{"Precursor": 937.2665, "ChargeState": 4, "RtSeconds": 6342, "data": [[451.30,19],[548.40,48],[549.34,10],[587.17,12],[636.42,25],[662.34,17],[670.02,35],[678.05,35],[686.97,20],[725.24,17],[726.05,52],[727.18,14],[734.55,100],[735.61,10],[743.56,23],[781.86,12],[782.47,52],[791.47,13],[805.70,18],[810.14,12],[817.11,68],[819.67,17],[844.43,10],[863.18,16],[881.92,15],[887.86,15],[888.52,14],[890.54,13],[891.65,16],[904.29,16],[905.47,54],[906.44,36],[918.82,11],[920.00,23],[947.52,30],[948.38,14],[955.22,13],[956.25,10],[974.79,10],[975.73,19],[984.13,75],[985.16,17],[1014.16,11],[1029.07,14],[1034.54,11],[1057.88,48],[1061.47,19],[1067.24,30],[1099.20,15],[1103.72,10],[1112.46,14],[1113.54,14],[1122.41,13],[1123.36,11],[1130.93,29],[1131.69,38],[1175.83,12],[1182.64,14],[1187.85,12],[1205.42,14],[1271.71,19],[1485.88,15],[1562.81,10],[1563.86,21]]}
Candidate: (+304.21)-GN(+0.98)SLDIPVAVTIFFGANDSALK(+304.21)DENPK(+304.21), probability 0.90
Modified residues: a TMTpro tag on the N-terminus, deamidation on N2, a TMTpro tag on K22 and a TMTpro tag on K27
Chemical formula: C150[13C]21H272N34[15N]6O52
Mass error: -0.7 ppm
Intensity explained: 40%
Backbone bonds with an ion: 16 of 26
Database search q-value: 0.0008
From protein: Isoamyl acetate-hydrolyzing esterase 1 homolog (IAH1, Q2TAA2)
Protein's organism: Homo sapiens
Measured neutral mass: 3745.037 Da
Order not fixed by the main ion series: G1-I6, P7-V10, G15-A16, A20-L21
Peak assignments: y13^2+ = 984.13 | b13^2+ = 817.11 | b6 = 905.47 | y2 = 548.40 | y14^2+ = 1057.88 | y5 = 906.44 | y6^2+ = 670.02 | y11^2+ = 920.00 | b10 = 1271.71 | y1 = 451.30 | y9^2+ = 805.70 | y3 = 662.34 | y10^2+ = 863.18 | b12 = 1485.88 | b6-17 or y5-18 = 888.52 | b19^2+ = 1112.46 | b14^2+ = 890.54 | y4 = 791.47 | y16^2+ = 1187.85 | y2 iso1 = 549.34 | b19-18^2+ = 1103.72

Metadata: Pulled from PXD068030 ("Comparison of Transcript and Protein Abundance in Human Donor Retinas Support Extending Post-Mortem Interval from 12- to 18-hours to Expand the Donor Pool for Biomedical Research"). Source organism: Homo sapiens. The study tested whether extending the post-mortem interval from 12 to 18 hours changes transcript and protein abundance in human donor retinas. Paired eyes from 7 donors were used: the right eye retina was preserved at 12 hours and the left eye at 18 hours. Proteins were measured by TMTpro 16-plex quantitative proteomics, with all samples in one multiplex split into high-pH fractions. Sample details: material: retina (macular punch inferior to fovea); mixed in multiplex: post-mortem interval 12 h and 18 h, 7 donors; fraction: high pH fraction 33% acetonitrile. The digestion used trypsin. MS2 spectra: CID, acquired on Orbitrap Eclipse. Expect fragment mass errors of up to 0.5 m/z.